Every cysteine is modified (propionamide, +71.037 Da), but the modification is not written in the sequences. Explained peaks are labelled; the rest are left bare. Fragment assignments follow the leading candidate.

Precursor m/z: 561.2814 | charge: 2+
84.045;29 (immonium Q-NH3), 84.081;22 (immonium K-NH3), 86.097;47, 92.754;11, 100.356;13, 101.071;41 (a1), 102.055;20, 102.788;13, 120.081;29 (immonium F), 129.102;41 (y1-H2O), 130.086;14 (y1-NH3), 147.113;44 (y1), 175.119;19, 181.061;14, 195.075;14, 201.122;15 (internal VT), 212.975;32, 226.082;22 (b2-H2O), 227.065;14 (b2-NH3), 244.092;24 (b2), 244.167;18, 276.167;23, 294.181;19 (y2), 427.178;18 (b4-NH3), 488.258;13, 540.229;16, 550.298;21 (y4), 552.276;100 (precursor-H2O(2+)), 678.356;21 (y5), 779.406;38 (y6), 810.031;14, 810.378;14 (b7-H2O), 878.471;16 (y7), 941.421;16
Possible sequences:
#1 QDVTQQQFK (0.99)
Modifications: none | Formula: C48H76N14O17 | Cleavages seen: 6 of 8 | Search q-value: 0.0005 | Source protein: Proteasome activator complex subunit 4 (PSME4, F1MKX4) | Location: 1019-1027 | Taxon: Bos taurus | Measured neutral mass: 1120.548 Da

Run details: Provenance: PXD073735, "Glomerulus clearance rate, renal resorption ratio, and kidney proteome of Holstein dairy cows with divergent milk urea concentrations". Sampled organism(s): Bos taurus. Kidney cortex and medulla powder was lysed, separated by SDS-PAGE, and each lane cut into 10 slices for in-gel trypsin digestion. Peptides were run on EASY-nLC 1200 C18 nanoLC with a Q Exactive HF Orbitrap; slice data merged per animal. Conditions of this sample: strain: German Holstein; material: kidney cortex and medulla; medium: total mixed ration, 15% crude protein. The digestion used trypsin. Which instrument? Q Exactive HF.